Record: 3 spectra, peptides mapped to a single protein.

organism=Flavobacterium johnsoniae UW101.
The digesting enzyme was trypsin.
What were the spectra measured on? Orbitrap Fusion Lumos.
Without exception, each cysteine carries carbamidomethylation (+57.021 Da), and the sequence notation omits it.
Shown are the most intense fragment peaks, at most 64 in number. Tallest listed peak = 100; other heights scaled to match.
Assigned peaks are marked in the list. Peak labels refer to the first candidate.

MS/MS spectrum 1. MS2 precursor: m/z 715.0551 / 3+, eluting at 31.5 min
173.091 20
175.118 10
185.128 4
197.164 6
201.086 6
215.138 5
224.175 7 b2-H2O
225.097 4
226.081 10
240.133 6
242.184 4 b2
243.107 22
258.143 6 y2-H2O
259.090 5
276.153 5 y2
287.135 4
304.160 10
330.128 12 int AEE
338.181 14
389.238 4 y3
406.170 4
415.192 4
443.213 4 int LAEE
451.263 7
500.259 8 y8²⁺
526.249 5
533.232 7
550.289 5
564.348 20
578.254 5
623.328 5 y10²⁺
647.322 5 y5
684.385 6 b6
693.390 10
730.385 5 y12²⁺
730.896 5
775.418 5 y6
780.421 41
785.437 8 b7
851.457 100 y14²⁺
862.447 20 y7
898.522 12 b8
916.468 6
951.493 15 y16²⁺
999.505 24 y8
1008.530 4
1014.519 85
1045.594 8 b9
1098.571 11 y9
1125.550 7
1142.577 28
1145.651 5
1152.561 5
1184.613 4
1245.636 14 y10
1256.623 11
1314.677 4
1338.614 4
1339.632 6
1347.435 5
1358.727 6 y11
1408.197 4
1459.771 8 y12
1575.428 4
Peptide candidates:
  KLAEEITIFVHSKEELEK: 0.99
Another precursor seems to contribute: TANQYASELIYR [z=2] - b2 173.09, y1 175.12, b3 287.14, y2 338.18, b4 415.19, y3 451.26, y4 564.35, b5 578.25, y5 693.39, y6 780.42, y8 1014.52, y9 1142.58, y10 1256.62

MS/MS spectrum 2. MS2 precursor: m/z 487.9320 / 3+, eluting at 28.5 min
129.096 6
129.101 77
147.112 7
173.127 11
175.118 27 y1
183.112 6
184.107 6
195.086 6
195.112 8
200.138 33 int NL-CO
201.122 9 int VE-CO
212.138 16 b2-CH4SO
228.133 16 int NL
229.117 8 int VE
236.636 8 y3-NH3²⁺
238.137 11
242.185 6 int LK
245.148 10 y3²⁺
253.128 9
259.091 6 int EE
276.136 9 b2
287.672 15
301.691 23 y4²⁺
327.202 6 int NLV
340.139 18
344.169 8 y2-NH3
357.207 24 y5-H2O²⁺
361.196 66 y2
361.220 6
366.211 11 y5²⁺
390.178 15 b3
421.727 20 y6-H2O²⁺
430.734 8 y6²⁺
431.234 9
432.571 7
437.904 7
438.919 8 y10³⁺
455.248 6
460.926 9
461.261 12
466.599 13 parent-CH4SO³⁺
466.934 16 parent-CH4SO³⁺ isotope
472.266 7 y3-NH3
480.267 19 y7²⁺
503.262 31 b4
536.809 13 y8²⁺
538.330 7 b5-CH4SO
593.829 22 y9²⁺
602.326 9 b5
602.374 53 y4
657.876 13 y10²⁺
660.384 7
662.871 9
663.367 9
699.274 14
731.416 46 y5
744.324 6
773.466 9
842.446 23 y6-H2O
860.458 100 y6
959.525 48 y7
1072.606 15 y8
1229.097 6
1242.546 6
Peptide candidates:
  M(ox)KNLVEELKWR: 0.99

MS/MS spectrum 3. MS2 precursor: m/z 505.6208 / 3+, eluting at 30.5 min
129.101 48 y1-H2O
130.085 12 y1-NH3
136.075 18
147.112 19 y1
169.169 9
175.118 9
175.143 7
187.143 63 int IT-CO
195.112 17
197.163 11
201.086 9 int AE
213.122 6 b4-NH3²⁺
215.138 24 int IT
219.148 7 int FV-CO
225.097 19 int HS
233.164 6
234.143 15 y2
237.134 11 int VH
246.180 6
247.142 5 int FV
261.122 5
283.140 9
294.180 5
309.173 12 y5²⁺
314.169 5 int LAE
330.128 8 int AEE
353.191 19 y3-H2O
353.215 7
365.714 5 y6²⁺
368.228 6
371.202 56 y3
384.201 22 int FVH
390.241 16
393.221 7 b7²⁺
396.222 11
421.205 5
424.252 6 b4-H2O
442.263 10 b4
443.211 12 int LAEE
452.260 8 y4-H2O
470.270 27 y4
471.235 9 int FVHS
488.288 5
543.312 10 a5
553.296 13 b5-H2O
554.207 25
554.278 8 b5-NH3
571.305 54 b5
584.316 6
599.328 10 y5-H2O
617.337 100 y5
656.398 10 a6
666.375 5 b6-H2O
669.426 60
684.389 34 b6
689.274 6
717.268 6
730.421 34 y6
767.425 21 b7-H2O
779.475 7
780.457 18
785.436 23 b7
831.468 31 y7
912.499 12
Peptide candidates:
  KLAEEITIFVHSK: 0.99

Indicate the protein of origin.
Tyrosine--tRNA ligase (tyrS, A5FMI1).

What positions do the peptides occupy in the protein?
MKNLVEELKWR (1-11), KLAEEITIFVHSK (301-313), KLAEEITIFVHSKEELEK (301-318).

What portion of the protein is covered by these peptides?
29 of 431 residues; coverage 7%.